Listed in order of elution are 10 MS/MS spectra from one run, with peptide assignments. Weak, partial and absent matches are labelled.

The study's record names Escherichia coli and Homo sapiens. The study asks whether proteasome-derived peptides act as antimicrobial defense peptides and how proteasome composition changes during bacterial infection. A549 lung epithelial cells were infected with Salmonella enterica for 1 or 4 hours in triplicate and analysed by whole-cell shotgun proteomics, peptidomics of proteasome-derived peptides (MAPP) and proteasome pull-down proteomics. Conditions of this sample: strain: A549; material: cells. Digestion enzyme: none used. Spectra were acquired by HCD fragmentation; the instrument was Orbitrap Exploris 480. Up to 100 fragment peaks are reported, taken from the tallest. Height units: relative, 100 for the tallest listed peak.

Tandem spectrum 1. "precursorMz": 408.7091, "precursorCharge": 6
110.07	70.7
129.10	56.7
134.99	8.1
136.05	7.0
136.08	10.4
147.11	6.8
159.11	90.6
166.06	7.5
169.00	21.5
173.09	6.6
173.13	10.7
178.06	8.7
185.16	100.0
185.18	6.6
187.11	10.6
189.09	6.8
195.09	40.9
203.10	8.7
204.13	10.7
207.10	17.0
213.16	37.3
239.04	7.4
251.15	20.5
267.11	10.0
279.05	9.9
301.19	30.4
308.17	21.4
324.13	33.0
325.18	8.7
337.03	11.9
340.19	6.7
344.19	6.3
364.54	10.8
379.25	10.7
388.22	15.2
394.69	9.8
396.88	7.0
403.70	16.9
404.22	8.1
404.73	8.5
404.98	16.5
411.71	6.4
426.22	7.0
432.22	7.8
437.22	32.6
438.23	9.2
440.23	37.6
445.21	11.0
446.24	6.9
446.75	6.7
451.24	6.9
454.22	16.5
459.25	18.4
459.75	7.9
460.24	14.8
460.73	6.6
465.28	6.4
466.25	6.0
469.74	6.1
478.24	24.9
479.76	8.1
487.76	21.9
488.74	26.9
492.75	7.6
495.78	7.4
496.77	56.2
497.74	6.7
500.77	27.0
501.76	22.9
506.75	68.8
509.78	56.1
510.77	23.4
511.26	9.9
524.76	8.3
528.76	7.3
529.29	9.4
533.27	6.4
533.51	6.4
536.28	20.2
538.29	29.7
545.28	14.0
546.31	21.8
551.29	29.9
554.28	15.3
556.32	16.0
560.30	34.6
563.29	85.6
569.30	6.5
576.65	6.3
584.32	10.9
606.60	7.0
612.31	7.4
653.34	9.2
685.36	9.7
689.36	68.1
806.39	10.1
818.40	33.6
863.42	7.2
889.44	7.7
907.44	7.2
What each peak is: 129.10 (y1-H2O); 388.22 (y4); 445.21 (b12 3+); 204.13 (y2); 187.11 (y2-NH3); 136.08 (immonium Y); 524.76 (b10 2+); 432.22 (b7 2+); 863.42 (b7); 907.44 (y16 2+); 147.11 (y1); 460.73 (b8 2+)
Rank 1: KYLQTNDGAGERLFYRM[Oxidation]PSGK, 45%
Measured neutral mass: 2446.211 Da

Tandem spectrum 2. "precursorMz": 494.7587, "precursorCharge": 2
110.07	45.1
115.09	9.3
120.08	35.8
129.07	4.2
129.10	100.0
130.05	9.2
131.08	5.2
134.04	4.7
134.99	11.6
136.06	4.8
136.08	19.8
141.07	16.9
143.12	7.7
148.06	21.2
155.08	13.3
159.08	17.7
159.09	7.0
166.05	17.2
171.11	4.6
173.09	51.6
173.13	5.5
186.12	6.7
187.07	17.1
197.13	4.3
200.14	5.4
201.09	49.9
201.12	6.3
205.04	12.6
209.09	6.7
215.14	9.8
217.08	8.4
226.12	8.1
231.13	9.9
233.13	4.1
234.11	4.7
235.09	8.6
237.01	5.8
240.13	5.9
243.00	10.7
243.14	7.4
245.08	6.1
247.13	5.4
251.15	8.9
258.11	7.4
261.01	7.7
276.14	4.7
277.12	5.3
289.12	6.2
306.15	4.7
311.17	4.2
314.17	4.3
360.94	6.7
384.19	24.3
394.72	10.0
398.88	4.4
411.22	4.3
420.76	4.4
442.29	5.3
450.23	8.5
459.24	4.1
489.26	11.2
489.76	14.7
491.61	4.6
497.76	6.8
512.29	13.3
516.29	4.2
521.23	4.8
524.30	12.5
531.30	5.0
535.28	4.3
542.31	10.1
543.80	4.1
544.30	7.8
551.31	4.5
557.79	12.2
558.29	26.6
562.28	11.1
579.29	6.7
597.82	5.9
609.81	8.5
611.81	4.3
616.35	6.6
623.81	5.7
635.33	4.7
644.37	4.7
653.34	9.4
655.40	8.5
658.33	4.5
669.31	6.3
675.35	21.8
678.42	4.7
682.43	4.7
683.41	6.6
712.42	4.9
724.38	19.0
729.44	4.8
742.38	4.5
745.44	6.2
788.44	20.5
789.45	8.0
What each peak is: 173.09 (a2); 201.09 (b2); 110.07 (immonium H); 384.19 (y3); 675.35 (y5); 788.44 (y6); 136.08 (immonium Y); 724.38 (b6-H2O); 512.29 (y4); 542.31 (internal LYKH); 394.72 (y6 2+); 450.23 (y7-H2O 2+); 247.13 (y2); 134.04 (y1); 658.33 (y5-NH3); 742.38 (b6); 314.17 (b3); 459.24 (y7 2+)
Rank 1: AELYKHLD, 98%
Molecular formula: C45H69N11O14; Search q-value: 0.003; Measured neutral mass: 987.503 Da

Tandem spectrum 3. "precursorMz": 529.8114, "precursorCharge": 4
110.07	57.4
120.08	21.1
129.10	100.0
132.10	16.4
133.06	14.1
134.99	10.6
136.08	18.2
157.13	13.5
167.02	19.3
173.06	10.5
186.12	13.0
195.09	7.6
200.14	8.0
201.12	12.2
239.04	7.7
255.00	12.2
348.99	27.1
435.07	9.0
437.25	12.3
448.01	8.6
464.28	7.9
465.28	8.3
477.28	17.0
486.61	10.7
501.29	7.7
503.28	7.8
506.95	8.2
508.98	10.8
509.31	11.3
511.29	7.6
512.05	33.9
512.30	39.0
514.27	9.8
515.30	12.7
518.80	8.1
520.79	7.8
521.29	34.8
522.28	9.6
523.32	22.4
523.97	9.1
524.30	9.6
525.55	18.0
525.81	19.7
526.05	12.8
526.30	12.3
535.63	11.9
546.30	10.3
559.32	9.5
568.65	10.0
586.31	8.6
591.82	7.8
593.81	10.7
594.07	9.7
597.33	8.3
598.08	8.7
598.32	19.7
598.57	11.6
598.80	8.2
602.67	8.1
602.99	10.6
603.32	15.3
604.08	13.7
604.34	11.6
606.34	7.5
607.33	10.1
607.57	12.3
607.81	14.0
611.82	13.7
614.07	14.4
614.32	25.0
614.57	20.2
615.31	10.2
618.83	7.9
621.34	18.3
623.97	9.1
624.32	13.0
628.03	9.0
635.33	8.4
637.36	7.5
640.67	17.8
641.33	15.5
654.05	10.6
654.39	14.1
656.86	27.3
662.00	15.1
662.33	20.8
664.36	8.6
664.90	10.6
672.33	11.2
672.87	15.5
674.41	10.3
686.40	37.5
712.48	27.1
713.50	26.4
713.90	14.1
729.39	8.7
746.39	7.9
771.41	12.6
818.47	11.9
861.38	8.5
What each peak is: -
Rank 1: no peptide assigned
Measured neutral mass: 2115.216 Da

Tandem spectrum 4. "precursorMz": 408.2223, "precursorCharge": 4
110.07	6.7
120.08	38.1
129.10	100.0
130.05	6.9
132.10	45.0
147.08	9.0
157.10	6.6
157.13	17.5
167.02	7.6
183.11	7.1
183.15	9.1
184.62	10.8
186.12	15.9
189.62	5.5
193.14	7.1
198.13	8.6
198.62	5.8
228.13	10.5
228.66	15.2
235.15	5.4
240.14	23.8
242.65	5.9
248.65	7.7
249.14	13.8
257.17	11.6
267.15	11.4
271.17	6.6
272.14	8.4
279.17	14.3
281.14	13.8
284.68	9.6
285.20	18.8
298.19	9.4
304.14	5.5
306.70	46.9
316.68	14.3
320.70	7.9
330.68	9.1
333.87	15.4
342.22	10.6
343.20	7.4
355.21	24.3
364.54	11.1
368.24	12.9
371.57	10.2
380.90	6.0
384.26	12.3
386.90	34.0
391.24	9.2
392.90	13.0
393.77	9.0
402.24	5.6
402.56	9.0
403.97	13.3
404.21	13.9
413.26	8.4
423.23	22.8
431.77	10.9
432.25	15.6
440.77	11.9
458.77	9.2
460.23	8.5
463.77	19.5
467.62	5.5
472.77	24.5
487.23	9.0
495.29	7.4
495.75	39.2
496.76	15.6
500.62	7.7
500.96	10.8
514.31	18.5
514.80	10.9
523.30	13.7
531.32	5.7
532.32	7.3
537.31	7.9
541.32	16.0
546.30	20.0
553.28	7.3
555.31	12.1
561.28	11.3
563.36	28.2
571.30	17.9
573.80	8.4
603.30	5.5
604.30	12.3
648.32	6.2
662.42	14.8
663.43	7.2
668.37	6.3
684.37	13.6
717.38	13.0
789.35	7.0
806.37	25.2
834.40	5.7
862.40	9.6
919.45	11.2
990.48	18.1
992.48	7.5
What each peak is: 129.10 (b2 2+); 132.10 (y1); 684.37 (b12 2+); 403.97 (parent-NH3 4+)
Rank 1: KKM[Oxidation]VDPEKPQLGMI, 15%; LNLTVVAEGVETKEQ, 10%
Measured neutral mass: 1628.860 Da

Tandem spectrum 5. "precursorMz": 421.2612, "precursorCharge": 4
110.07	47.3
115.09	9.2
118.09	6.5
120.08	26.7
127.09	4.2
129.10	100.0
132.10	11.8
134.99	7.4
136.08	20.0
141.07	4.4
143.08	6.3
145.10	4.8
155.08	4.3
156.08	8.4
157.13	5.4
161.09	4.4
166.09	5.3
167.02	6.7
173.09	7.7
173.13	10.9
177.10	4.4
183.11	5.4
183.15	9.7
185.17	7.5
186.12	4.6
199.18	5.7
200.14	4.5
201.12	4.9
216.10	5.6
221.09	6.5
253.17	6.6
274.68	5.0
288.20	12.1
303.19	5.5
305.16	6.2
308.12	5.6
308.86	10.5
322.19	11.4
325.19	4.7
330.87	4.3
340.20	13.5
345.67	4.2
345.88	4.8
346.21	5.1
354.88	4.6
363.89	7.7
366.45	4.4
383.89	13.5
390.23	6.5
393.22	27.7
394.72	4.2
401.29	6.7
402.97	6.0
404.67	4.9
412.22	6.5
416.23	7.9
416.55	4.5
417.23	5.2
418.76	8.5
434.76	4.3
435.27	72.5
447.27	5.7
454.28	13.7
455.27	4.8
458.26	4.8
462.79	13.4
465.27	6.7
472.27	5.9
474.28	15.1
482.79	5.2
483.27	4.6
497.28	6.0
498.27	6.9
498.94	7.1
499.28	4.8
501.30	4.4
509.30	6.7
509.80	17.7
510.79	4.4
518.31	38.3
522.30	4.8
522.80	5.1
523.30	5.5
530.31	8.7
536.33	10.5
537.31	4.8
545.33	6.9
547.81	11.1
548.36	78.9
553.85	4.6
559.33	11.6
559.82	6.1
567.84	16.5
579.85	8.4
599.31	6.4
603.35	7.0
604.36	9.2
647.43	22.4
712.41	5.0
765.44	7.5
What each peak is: 548.36 (y4); 435.27 (y3); 110.07 (immonium H); 518.31 (b10 2+); 120.08 (immonium F); 647.43 (y5); 567.84 (b11 2+); 454.28 (b9 2+); 559.33 (b11-NH3 2+); 322.19 (y2); 536.33 (b5); 115.09 (a2); 418.76 (b8 2+); 173.09 (internal TA); 509.30 (b10-H2O 2+); 253.17 (b3-H2O); 390.23 (b4-H2O); 143.08 (b2); 305.16 (y2-NH3); 303.19 (b9 3+); 166.09 (y1); 346.21 (b10 3+ isotope); 274.68 (y4 2+); 145.10 (internal TA-CO); 345.88 (b10 3+); 200.14 (internal AK); 501.30 (y9-NH3 2+); 155.08 (internal TA-H2O); 127.09 (b3-H2O 2+)
Rank 1: AAKHKKTAAQVLIRF, 98%
Molecular formula: C77H132N24O18; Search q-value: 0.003; Measured neutral mass: 1681.016 Da

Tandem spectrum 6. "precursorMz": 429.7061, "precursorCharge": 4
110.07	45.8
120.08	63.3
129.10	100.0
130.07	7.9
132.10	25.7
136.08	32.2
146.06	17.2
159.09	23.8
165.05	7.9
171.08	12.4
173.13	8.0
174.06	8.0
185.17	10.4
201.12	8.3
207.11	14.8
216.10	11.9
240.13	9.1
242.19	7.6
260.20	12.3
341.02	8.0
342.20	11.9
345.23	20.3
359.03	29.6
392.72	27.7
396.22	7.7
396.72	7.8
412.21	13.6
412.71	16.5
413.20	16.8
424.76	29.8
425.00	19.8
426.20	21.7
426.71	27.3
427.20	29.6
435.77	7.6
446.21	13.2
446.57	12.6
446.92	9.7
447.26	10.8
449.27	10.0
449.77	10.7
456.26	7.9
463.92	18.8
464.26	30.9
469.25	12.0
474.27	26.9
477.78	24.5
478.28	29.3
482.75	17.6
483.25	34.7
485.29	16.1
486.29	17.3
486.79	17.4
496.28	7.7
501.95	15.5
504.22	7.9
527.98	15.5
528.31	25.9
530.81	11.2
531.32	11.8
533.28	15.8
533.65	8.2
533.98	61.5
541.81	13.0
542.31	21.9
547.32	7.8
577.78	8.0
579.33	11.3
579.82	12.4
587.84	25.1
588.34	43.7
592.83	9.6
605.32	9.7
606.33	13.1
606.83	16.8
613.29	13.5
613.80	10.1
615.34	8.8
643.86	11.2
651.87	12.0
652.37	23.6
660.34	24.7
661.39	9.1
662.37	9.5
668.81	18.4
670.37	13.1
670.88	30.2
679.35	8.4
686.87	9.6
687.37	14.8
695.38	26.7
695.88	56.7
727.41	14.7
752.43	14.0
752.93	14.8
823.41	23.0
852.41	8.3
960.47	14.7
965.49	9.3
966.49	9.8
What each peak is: 120.08 (immonium F); 110.07 (immonium H); 136.08 (immonium Y); 474.27 (y4); 660.34 (y5); 159.09 (immonium W); 823.41 (y6); 345.23 (y3); 668.81 (y11-NH3 2+); 960.47 (y7); 412.21 (y6 2+); 613.29 (y10 2+); 216.10 (b2); 577.78 (y9 2+); 456.26 (y4-H2O)
Rank 1: QSFQAGHHYWEVRA, 98%
Molecular formula: C78H106N24O21; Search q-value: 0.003; Measured neutral mass: 1714.795 Da

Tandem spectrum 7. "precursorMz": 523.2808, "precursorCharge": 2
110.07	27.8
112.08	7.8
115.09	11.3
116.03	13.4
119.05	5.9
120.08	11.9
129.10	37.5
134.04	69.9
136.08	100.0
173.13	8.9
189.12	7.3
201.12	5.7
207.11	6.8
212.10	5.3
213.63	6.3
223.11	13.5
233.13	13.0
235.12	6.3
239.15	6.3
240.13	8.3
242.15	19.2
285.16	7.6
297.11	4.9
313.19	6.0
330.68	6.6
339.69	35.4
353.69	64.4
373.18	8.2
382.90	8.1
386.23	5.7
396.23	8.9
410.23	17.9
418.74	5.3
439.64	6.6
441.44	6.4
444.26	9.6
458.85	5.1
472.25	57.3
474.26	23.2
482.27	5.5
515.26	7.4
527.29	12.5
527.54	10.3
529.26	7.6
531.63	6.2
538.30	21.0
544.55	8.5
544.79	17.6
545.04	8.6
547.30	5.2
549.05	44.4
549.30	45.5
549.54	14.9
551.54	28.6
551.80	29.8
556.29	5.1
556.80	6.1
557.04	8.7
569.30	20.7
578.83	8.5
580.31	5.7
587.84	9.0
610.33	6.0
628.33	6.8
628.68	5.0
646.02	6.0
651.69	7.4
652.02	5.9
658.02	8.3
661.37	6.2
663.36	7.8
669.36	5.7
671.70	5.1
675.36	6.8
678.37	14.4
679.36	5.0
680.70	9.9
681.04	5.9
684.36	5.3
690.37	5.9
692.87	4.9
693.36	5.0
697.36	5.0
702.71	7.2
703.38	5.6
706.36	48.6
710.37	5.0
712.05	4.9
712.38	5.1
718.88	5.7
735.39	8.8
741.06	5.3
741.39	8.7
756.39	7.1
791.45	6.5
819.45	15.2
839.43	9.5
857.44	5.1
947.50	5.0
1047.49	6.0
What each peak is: 242.15 (b3); 839.43 (b9-H2O); 529.26 (b6); 189.12 (y2); 756.39 (b8); 628.33 (b7); 313.19 (b4); 610.33 (b7-H2O); 857.44 (b9)
Rank 1: AGLATDVQTVA, 85%
Molecular formula: C44H76N12O17; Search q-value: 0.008; Measured neutral mass: 1044.547 Da
Further peaks fit a co-eluting peptide: ERSVPHLQKVFDRYKSYSPYD [z=5] - 134.04 (y1); 297.11 (y2); 373.18 (b3); 472.25 (b4); 569.30 (b5); 706.36 (b6); 819.45 (b7); 947.50 (b8)

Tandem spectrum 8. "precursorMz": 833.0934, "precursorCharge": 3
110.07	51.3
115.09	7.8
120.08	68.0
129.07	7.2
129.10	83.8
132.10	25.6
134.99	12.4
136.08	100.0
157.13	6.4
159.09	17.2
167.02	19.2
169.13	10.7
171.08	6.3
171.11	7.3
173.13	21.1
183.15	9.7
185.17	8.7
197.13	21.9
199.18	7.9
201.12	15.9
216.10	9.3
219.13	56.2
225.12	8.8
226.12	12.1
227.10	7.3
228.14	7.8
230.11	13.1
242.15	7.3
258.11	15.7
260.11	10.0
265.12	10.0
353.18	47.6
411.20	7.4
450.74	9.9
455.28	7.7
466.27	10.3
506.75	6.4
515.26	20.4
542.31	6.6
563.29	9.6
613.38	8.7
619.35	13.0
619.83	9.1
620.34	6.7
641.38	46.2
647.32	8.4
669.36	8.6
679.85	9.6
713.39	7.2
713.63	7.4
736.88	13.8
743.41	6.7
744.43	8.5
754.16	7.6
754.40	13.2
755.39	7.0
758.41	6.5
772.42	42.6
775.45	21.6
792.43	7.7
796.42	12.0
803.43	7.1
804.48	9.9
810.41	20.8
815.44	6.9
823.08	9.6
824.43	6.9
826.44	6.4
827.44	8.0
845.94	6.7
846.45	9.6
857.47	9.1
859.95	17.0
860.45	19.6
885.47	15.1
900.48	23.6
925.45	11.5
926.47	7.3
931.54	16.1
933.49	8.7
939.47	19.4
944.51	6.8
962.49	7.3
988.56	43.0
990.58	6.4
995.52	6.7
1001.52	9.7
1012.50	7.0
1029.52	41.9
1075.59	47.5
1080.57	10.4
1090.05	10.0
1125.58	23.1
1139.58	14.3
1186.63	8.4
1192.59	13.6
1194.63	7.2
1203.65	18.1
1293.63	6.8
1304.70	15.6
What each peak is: -
Rank 1: not identified
Measured neutral mass: 2496.258 Da

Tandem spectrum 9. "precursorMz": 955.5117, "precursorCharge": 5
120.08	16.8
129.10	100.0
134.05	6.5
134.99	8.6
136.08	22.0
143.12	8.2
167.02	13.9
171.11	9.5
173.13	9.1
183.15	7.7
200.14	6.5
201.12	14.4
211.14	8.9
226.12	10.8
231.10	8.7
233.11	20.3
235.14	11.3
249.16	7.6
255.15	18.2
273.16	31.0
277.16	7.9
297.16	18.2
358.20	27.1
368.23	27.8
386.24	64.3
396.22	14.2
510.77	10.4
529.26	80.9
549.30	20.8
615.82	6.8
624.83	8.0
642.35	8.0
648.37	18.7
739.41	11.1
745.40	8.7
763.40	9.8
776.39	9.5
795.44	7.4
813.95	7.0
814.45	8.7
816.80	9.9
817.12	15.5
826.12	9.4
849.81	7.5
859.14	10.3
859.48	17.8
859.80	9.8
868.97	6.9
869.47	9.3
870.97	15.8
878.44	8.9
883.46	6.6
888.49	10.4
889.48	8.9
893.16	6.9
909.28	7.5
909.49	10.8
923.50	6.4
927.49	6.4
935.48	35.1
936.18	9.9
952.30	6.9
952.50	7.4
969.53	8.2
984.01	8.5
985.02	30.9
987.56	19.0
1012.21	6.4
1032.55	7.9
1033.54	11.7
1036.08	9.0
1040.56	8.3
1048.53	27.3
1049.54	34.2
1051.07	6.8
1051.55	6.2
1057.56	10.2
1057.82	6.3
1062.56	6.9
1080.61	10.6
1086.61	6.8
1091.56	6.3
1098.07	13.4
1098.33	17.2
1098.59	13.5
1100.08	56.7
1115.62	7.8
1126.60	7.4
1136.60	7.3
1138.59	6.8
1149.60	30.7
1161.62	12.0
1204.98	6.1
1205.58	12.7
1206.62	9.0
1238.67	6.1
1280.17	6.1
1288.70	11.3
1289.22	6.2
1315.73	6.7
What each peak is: -
Rank 1: no peptide assigned
Measured neutral mass: 4772.522 Da

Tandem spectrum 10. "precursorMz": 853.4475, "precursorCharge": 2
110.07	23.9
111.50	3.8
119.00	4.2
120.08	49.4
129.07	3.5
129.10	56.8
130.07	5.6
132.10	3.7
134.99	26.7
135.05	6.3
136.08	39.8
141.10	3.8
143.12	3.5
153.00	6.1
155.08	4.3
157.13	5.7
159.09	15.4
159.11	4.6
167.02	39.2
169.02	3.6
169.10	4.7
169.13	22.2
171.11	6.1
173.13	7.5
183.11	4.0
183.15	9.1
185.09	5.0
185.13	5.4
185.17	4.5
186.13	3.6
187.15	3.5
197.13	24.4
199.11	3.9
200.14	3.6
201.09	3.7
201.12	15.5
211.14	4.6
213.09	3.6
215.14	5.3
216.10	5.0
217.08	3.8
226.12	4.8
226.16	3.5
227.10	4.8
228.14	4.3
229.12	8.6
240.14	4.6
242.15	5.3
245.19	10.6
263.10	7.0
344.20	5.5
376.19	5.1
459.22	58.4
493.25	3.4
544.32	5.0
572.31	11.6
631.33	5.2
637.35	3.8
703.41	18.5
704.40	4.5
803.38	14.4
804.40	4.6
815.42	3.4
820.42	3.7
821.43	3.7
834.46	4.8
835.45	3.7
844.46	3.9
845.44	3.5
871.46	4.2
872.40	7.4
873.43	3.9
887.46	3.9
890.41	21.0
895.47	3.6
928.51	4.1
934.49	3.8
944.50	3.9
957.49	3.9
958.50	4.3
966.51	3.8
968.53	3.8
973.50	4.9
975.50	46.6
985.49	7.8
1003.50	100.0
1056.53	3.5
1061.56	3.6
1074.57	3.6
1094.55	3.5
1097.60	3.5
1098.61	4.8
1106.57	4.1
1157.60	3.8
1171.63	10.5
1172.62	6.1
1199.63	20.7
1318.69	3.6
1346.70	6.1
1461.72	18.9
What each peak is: 1003.50 (b9); 459.22 (internal PVFD); 120.08 (immonium F); 975.50 (a9); 890.41 (b8); 1199.63 (b11); 1461.72 (b13); 703.41 (y6); 803.38 (b7); 572.31 (internal PVFDL); 245.19 (y2); 985.49 (b9-H2O); 872.40 (b8-H2O); 1346.70 (b12); 344.20 (internal PVF); 631.33 (b5); 376.19 (internal FDL); 132.10 (y1); 1318.69 (a12); 493.25 (b9-H2O 2+)
Rank 1: RQAFQGDSIPVFDLL, 98%
Molecular formula: C78H120N20O23; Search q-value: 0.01; Measured neutral mass: 1704.880 Da